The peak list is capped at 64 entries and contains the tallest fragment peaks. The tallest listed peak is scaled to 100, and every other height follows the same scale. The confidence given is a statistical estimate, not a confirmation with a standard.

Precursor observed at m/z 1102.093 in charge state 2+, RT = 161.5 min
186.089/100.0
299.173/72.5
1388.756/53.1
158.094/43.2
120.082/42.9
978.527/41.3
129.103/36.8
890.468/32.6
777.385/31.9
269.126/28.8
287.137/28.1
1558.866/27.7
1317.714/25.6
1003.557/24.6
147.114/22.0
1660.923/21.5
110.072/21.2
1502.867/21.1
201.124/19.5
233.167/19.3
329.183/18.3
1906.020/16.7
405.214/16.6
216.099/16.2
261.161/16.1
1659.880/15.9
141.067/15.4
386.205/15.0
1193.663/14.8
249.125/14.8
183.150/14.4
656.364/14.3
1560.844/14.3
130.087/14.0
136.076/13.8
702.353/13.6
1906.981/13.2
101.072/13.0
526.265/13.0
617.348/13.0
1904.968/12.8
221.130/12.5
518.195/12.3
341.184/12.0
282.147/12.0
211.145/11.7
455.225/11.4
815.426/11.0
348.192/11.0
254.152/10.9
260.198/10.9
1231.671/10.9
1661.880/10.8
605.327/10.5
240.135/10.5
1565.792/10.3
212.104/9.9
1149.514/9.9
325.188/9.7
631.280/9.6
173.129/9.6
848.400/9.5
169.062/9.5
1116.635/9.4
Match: NAISSATGIASNLLLC[Carbamidomethyl]DELLK (confidence 99%)
Mods: carbamidomethylation on C16; Monoisotopic mass: 2202.1566 Da; Bonds covered: 15 of 20; Organism: Candida albicans; Stretches of unproven order: N1-A2, S5-A6, S11-N12, D17-L19
Assignments: b2 (186.089) | b3 (299.173) | y12 (1388.756) | a2 (158.094) | y1-18 (129.103) | y7 (890.468) | y6 (777.385) | y14 (1558.866) | y11 (1317.714) | y8 (1003.557) | y1 (147.114) | int. IS (201.124) | int. GIAS (329.183) | y15 (1659.880) | b4 (386.205) | y1-17 (130.087) | b8 (702.353) | b6-18 (526.265) | y5 (617.348) | int. LC[Carbamidomethyl]DE (518.195) | b3-17 (282.147) | b5-18 (455.225) | b9 (815.426) | y2 (260.198) | int. IS-28 (173.129) | b2-17 (169.062) | y9 (1116.635)

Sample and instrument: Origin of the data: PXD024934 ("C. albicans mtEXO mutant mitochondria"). The sample derives from Candida albicans. Conditions of this sample: material: isolated mitochondria; extract: FASP trypsin digest. The protease here was trypsin. Which instrument and fragmentation? LTQ Orbitrap Elite and HCD.